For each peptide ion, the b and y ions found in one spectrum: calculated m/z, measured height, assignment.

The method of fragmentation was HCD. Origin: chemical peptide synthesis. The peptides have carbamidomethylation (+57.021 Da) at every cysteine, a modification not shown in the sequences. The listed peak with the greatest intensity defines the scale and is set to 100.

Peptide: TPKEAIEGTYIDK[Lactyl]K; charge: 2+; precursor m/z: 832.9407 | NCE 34
x: 147.1128 i: 23 ion: y1
x: 199.1077 i: 7 ion: b2
x: 347.2289 i: 100 ion: y2
x: 456.2453 i: 11 ion: b4
x: 462.2558 i: 16 ion: y3
x: 527.2824 i: 12 ion: b5
x: 769.4091 i: 38 ion: b7
x: 1090.5415 i: 62 ion: b10

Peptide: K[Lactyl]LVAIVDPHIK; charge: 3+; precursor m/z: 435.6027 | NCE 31
x: 147.1128 i: 51 ion: y1
x: 199.1315 i: 3 ion: y3²⁺
x: 242.6601 i: 1 ion: b4²⁺
x: 247.6579 i: 36 ion: y4²⁺
x: 260.1969 i: 8 ion: y2
x: 299.2021 i: 3 ion: b5²⁺
x: 305.1714 i: 5 ion: y5²⁺
x: 314.2074 i: 23 ion: b2
x: 348.7364 i: 1 ion: b6²⁺
x: 354.7056 i: 2 ion: y6²⁺
x: 397.2558 i: 28 ion: y3
x: 446.7662 i: 3 ion: y8²⁺
x: 484.3130 i: 57 ion: b4
x: 494.3085 i: 100 ion: y4
x: 523.3057 i: 1 ion: b9²⁺
x: 597.3970 i: 23 ion: b5
x: 609.3355 i: 25 ion: y5
x: 708.4039 i: 21 ion: y6
x: 811.4924 i: 1 ion: b7
x: 821.4880 i: 3 ion: y7
x: 892.5251 i: 2 ion: y8
x: 991.5935 i: 1 ion: y9

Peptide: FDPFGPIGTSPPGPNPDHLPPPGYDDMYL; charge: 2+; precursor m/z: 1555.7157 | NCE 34
x: 263.1026 i: 4 ion: b2
x: 360.1554 i: 9 ion: b3
x: 564.2453 i: 22 ion: b5
x: 774.3821 i: 9 ion: b7
x: 831.4036 i: 7 ion: b8
x: 932.4512 i: 4 ion: b9
x: 973.3972 i: 21 ion: y8
x: 1070.4500 i: 50 ion: y9
x: 1167.5027 i: 100 ion: y10
x: 1417.6456 i: 4 ion: y12

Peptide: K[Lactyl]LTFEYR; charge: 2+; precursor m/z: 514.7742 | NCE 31
x: 175.1190 i: 16 ion: y1
x: 314.2074 i: 15 ion: b2
x: 338.1823 i: 25 ion: y2
x: 415.2551 i: 9 ion: b3
x: 467.2249 i: 7 ion: y3
x: 562.3235 i: 1 ion: b4
x: 614.2933 i: 21 ion: y4
x: 715.3409 i: 100 ion: y5
x: 828.4250 i: 29 ion: y6
x: 854.4294 i: 1 ion: b6

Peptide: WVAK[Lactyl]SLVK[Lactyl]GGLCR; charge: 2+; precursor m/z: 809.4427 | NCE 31
x: 175.1190 i: 66 ion: y1
x: 286.1550 i: 100 ion: b2
x: 357.1921 i: 58 ion: b3
x: 381.7000 i: 17 ion: y6²⁺
x: 505.2551 i: 5 ion: y4
x: 557.3082 i: 14 ion: b4
x: 557.3188 i: 14 ion: b9²⁺
x: 562.2766 i: 21 ion: y5
x: 644.3402 i: 9 ion: b5
x: 757.4243 i: 16 ion: b6
x: 1170.6517 i: 2 ion: b10
x: 1332.7303 i: 1 ion: y11

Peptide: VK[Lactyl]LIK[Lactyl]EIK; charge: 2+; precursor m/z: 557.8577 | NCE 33
x: 147.1128 i: 20 ion: y1
x: 260.1969 i: 9 ion: y2
x: 300.1918 i: 46 ion: b2
x: 389.2395 i: 7 ion: y3
x: 413.2758 i: 14 ion: b3
x: 508.3235 i: 12 ion: y7²⁺
x: 526.3599 i: 3 ion: b4
x: 589.3555 i: 33 ion: y4
x: 702.4396 i: 38 ion: y5
x: 726.4760 i: 1 ion: b5
x: 815.5237 i: 100 ion: y6
x: 855.5186 i: 3 ion: b6
x: 1015.6398 i: 27 ion: y7